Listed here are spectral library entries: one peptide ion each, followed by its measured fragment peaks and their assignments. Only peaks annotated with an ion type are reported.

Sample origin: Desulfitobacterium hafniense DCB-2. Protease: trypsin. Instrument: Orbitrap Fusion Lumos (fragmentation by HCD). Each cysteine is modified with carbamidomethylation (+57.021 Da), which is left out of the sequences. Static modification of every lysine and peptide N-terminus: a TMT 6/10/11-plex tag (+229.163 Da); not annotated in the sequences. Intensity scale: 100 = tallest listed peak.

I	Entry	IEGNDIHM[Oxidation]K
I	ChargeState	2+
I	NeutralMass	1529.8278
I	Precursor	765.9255
(110.072) 6 "H immonium"
(230.171) 63 "whole tag"
(287.100) 2 "internal-GND"
(315.261) 16 "a1"
(343.256) 14 "b1"
(376.277) 18 "y1"
(416.143) 2 "internal-EGND"
(444.304) 5 "a2"
(459.315) 31 "y2-64"
(472.299) 16 "b2"
(504.772) 1 "b7(2+)"
(523.313) 3 "y2"
(529.320) 4 "b3"
(596.375) 26 "y3-64"
(615.369) 3 "a4"
(643.364) 7 "b4"
(660.377) 2 "y3"
(709.459) 22 "y4-64"
(730.396) 3 "a5"
(733.925) 100 "parent-64(2+)"
(740.383) 2 "b5-18"
(741.367) 2 "b5-17"
(756.916) 1 "parent-18(2+)"
(758.391) 89 "b5"
(773.456) 2 "y4"
(824.487) 4 "y5-64"
(843.480) 11 "a6"
(871.476) 30 "b6"
(938.526) 3 "y6-64"
(980.540) 28 "a7"
(995.551) 13 "y7-64"
(1008.535) 21 "b7"
(1059.548) 2 "y7"
(1091.572) 7 "b8-64"
(1124.594) 17 "y8-64"
(1188.594) 1 "y8"
Certainty: 99%

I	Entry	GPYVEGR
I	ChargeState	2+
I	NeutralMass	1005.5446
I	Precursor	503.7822
(102.055) 6 "E immonium"
(112.087) 7 "R-17 immonium"
(136.076) 5 "Y immonium"
(157.109) 2 "y1-18"
(158.093) 28 "y1-17"
(169.062) 2 "internal-EG-18"
(175.120) 36 "y1"
(187.072) 1 "internal-EG"
(201.124) 1 "internal-VE-28"
(214.131) 1 "y2-18"
(215.115) 19 "y2-17"
(229.119) 4 "internal-VE"
(230.171) 38 "whole tag"
(232.142) 100 "y2"
(233.130) 17 "internal-PY-28"
(235.145) 3 "internal-YV-28"
(259.198) 9 "a1"
(261.125) 15 "internal-PY"
(263.140) 1 "internal-YV"
(287.193) 30 "b1"
(343.174) 1 "y3-18"
(344.159) 5 "y3-17"
(360.194) 7 "internal-PYV"
(360.689) 2 "y6(2+)"
(361.186) 9 "y3"
(384.247) 5 "b2"
(443.227) 4 "y4-17"
(460.255) 11 "y4"
(489.237) 3 "internal-PYVE"
(494.777) 3 "parent-18(2+)"
(519.316) 34 "a3"
(546.258) 2 "internal-PYVEG"
(547.311) 76 "b3"
(618.384) 38 "a4"
(623.318) 5 "y5"
(646.379) 51 "b4"
(703.344) 4 "y6-17"
(720.370) 24 "y6"
(747.427) 17 "a5"
(775.422) 45 "b5"
(804.446) 1 "a6"
(832.447) 6 "b6"
Certainty: 99%

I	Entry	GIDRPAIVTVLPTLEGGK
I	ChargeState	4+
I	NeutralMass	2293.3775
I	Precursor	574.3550
(102.055) 5 "E immonium"
(171.114) 12 "internal-PT-28"
(181.098) 19 "internal-PT-18"
(197.129) 5 "internal-TL-18"
(199.109) 12 "internal-PT"
(215.140) 6 "internal-TL"
(217.154) 6 "y2(2+)"
(230.171) 35 "whole tag"
(243.135) 5 "internal-LE"
(294.183) 6 "internal-LPT-18"
(312.193) 3 "internal-LPT"
(376.278) 48 "y1"
(420.253) 3 "b6(2+)"
(433.300) 31 "y2"
(476.795) 6 "b7(2+)"
(490.322) 100 "y3"
(515.305) 6 "b3"
(526.329) 8 "b8(2+)"
(526.830) 8 "b8(2+)+i"
(567.849) 17 "b9-18(2+)"
(576.854) 65 "b9(2+)"
(601.355) 13 "y4-18"
(617.383) 18 "b10-18(2+)"
(619.365) 47 "y4"
(626.389) 87 "b10(2+)"
(682.930) 76 "b11(2+)"
(731.458) 3 "b12(2+)"
(732.448) 11 "y5"
(772.976) 17 "b13-18(2+)"
(781.981) 15 "b13(2+)"
(822.473) 6 "b6-17"
(833.496) 9 "y6"
(1124.706) 4 "a9"
(1134.688) 4 "b9-18"
(1152.699) 11 "b9"
(1223.772) 10 "a10"
(1251.767) 12 "b10"
(1336.853) 7 "a11"
(1364.851) 10 "b11"
Certainty: 99%